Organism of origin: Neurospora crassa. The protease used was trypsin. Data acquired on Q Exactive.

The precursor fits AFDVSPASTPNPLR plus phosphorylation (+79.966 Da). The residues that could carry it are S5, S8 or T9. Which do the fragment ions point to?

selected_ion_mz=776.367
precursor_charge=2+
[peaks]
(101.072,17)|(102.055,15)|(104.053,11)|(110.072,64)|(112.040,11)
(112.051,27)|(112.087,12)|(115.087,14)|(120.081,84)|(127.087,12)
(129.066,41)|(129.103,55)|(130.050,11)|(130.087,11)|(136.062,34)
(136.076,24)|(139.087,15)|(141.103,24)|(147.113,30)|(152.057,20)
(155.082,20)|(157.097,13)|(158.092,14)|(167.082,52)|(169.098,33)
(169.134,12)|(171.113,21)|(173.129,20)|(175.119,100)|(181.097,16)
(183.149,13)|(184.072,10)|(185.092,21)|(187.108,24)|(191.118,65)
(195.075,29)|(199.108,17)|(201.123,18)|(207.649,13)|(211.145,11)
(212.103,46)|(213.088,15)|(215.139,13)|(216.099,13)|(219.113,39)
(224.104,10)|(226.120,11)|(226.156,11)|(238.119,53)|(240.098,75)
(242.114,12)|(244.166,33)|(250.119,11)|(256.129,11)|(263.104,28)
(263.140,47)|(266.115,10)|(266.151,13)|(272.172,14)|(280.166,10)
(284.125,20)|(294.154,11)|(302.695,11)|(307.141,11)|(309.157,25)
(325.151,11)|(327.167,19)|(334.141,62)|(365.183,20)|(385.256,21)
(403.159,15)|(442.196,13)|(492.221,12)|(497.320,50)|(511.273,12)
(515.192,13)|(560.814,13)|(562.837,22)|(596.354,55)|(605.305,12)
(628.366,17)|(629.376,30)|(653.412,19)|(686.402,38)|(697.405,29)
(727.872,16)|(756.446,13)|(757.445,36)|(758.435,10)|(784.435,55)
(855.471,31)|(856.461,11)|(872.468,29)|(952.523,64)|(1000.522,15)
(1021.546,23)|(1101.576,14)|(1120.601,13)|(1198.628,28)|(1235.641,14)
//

Site: S5. Peptide: AFDVS[Phospho]PASTPNPLR. The assignment to S5 agrees with y7+ at 784.435, y8+ at 855.471 and y9+ at 952.523, while the assignment to S8 does not. When tested against y7+ at 784.435, y8+ at 855.471 and y9+ at 952.523, the placement at S5 holds and the placement at T9 does not.

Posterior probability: 99%
Identified fragments: y1+ = 175.119, y3+ = 385.256, y5+ = 596.354, y6+ = 697.405, y7+ = 784.435, y8+ = 855.471, y9+ = 952.523, b2+ = 219.113, b3+ = 334.141, y1-NH3+ = 158.092, y10-H3PO4+ = 1021.546, y10-H3PO4++ = 511.273, y11-H3PO4++ = 560.814, y12-H3PO4+ = 1235.641, a2+ = 191.118, internal PAS-H2O = 238.119, internal PAS = 256.129, internal PNP = 309.157, immonium R-NH3 = 112.087, immonium F = 120.081